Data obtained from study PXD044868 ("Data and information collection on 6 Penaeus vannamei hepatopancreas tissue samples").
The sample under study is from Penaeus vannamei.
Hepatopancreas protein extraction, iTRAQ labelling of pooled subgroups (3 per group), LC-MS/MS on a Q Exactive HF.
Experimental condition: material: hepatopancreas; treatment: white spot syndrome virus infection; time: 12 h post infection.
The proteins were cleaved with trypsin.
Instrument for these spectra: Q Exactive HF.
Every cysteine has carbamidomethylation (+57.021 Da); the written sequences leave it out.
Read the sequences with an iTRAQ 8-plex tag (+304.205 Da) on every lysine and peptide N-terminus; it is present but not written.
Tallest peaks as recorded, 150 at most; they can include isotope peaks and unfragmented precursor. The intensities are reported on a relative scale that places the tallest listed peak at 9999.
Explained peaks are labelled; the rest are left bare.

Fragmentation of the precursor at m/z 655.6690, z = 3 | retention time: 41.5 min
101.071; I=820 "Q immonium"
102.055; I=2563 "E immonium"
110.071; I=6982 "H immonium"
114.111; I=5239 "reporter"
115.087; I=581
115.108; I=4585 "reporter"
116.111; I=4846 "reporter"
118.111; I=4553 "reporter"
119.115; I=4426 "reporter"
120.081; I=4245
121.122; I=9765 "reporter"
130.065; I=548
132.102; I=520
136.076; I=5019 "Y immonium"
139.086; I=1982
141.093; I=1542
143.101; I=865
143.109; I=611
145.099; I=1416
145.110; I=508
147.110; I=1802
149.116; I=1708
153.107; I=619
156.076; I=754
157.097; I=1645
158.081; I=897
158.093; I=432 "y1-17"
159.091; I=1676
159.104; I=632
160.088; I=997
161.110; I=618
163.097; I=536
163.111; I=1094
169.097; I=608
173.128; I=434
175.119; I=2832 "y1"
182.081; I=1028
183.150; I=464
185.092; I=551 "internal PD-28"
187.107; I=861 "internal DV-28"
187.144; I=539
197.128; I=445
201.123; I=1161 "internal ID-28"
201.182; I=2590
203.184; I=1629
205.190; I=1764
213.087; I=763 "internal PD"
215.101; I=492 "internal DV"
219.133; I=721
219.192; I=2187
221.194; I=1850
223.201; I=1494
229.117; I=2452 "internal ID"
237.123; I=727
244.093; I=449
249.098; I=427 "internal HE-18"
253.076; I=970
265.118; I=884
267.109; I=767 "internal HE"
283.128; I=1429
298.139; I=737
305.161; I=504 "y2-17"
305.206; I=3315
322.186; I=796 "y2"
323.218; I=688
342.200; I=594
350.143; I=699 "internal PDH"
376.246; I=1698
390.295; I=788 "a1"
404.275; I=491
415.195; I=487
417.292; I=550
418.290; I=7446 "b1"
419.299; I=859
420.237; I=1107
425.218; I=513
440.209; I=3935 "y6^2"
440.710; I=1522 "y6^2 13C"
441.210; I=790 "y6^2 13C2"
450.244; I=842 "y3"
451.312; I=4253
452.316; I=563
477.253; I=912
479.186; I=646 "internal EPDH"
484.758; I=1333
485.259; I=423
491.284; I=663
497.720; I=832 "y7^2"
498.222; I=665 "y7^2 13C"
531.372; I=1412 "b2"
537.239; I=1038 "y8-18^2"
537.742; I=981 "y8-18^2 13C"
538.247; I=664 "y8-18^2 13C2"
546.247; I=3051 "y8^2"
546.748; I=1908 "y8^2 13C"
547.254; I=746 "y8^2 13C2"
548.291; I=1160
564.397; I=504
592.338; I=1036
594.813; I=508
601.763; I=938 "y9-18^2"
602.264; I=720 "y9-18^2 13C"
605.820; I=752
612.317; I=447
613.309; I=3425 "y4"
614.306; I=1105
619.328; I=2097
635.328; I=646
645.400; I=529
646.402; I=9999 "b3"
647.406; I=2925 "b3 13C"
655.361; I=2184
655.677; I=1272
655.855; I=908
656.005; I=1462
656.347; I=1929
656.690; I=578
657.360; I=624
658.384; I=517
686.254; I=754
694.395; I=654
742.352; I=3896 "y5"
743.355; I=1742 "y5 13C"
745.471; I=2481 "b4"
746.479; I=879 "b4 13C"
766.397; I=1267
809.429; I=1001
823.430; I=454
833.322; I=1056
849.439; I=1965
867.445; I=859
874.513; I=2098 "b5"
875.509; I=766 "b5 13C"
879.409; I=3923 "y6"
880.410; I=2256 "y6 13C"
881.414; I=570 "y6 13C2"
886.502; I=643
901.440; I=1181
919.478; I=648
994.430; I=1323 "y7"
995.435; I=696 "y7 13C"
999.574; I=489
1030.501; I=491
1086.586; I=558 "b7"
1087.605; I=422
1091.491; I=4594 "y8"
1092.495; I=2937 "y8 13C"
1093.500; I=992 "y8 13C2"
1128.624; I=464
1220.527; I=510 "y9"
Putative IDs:
  IIDVEPDHEYQFR	99%
Molecular formula: C82[13C]7H133N22[15N]O27 | Explained intensity: 59% | Bonds covered: 12 of 12 | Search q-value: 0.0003 | Protein: Projectin (C7M84_009914, A0A423T5F8) | Residues: 209-221 | Taxon: Penaeus vannamei